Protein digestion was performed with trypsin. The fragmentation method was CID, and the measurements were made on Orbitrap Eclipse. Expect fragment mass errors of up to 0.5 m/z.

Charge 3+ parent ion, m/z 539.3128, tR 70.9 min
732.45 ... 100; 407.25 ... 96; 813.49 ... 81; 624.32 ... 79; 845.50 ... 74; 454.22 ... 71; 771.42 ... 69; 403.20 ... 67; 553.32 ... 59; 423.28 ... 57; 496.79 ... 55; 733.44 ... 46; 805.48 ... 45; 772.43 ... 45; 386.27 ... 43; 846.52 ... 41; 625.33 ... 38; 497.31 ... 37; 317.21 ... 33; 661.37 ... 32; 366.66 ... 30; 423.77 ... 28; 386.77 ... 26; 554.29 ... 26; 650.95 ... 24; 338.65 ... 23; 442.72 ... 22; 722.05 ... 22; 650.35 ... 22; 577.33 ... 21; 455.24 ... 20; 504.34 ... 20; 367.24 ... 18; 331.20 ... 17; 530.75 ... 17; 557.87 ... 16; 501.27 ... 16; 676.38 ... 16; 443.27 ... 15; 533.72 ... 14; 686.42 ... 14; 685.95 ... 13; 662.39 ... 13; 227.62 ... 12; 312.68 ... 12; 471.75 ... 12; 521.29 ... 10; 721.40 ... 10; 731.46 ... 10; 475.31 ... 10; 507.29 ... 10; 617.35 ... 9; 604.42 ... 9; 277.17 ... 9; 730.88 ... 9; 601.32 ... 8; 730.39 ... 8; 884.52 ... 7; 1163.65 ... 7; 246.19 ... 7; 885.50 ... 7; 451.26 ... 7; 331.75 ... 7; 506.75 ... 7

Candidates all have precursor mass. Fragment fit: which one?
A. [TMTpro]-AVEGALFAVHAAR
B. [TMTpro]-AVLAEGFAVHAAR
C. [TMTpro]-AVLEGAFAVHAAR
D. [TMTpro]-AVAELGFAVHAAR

[TMTpro]-AVEGALFAVHAAR, option A. Matched b and y ions: 21 for A, 15 for B, 15 for C and 16 for D.

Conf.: almost certain, 99%
Ions assigned: [(227.62, "y(4)++"), (246.19, "y(2)"), (277.17, "y(5)++"), (312.68, "y(6)++"), (317.21, "y(3)"), (386.27, "y(7)++"), (423.28, "b(6)++"), (442.72, "y(8)++"), (454.22, "y(4)"), (455.24, "y(4) 13C"), (475.31, "b(2)"), (496.79, "b(7)++"), (506.75, "y(10)++"), (553.32, "y(5)"), (554.29, "y(5) 13C"), (604.42, "b(3)"), (624.32, "y(6)"), (625.33, "y(6) 13C"), (650.35, "b(10)++"), (661.37, "b(4)"), (662.39, "b(4) 13C"), (685.95, "b(11)++"), (721.40, "b(12)++"), (732.45, "b(5)"), (733.44, "b(5) 13C"), (771.42, "y(7)"), (772.43, "y(7) 13C"), (845.50, "b(6)"), (846.52, "b(6) 13C"), (884.52, "y(8)")]